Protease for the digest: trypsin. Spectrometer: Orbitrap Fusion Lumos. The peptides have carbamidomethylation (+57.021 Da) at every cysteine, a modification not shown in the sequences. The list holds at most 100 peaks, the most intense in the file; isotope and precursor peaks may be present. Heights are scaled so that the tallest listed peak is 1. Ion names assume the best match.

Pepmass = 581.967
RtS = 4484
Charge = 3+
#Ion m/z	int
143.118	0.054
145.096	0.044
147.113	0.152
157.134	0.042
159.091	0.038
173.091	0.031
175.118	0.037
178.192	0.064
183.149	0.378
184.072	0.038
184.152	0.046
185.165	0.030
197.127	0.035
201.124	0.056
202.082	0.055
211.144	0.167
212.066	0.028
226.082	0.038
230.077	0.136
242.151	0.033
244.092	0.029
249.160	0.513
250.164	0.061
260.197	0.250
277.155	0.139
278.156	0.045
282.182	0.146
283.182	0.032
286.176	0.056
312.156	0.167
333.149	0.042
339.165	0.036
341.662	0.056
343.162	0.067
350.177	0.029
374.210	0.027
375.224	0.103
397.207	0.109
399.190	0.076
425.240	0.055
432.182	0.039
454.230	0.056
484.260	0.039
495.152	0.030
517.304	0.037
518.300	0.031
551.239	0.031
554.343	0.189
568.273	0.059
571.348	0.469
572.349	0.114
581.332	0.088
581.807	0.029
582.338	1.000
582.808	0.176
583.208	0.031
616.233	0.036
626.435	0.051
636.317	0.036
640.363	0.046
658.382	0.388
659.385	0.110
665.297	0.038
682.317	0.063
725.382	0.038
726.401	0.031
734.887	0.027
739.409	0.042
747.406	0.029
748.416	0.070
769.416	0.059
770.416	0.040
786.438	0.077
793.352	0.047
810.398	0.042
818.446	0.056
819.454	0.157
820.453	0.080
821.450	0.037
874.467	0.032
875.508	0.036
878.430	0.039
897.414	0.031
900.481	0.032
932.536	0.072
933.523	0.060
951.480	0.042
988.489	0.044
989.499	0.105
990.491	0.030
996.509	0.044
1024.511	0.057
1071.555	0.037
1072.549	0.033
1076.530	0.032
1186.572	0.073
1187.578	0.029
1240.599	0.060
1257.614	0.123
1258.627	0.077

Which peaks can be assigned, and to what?
147.113 is y1, 244.092 is internal AN[Deamidated]G, 249.160 is a2, 250.164 is a2 M+1, 260.197 is y2, 277.155 is b2, 278.156 is b2 M+1, 282.182 is internal PIA, 283.182 is internal PIA M+1, 286.176 is y5++, 312.156 is internal PVD, 374.210 is b3, 375.224 is y3, 397.207 is internal PIAN[Deamidated], 399.190 is internal SPVD, 425.240 is internal PVDI, 454.230 is internal PIAN[Deamidated]G, 568.273 is internal PIAN[Deamidated]GN, 571.348 is y5, 572.349 is y5 M+1, 640.363 is y6-H2O, 658.382 is y6, 659.385 is y6 M+1, 725.382 is y14-H2O++, 769.416 is y7-NH3, 770.416 is y7-NH3 M+1, 786.438 is y7, 900.481 is y8, 996.509 is y9-H2O, 1071.555 is y10, 1072.549 is y10 M+1, 1186.572 is y11, 1187.578 is y11 M+1, 1240.599 is y12-NH3, 1257.614 is y12, 1258.627 is y12 M+1

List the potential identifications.
LYPIAN[Deamidated]GNNQSPVDIK
Probability: 0.95
Runners-up: none found

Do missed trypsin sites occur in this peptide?
No site was missed.

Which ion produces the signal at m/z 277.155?
m/z 277.155 represents b2, namely the first 2 residues (LY), charge 1+.